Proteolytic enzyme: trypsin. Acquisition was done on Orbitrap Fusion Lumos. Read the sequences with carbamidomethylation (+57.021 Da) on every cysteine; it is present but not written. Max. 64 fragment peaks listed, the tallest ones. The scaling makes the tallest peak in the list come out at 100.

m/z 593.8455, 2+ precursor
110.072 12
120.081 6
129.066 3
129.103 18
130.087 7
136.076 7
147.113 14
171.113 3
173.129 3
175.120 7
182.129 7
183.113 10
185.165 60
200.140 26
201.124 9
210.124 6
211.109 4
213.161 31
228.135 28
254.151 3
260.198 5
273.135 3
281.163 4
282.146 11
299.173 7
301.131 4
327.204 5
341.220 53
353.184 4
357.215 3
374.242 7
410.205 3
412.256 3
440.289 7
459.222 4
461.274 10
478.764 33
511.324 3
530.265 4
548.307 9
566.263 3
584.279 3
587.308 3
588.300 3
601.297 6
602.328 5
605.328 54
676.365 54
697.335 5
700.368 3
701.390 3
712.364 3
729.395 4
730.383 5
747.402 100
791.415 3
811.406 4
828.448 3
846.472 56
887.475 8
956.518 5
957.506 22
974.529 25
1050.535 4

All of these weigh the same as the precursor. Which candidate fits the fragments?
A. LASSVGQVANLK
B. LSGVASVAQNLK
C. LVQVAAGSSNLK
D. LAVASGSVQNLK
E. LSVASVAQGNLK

C, which is LVQVAAGSSNLK.

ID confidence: 99%
Fragment annotation: y_1 147.11 | y_2 260.20 | y_3 374.24 | y_4 461.27 | y_5 548.31 | y_6 605.33 | y_7 676.37 | y_8 747.40 | y_9 846.47 | y_10 974.53 | b_2 213.16 | b_3 341.22 | b_4 440.29 | b_5 511.32 | y_1-H2O 129.10 | y_1-NH3 130.09 | y_3-NH3 357.22 | y_6-NH3 588.30 | y_8-H2O 729.40 | y_8-NH3 730.38 | y_10-H2O 956.52 | y_10-NH3 957.51 | y_10-H2O(2+) 478.76 | a_2 185.17 | int(AG) 129.07 | int(VA) 171.11 | int(VQ-CO) 200.14 | int(VQ) 228.14 | int(QVA) 299.17 | int(VQV) 327.20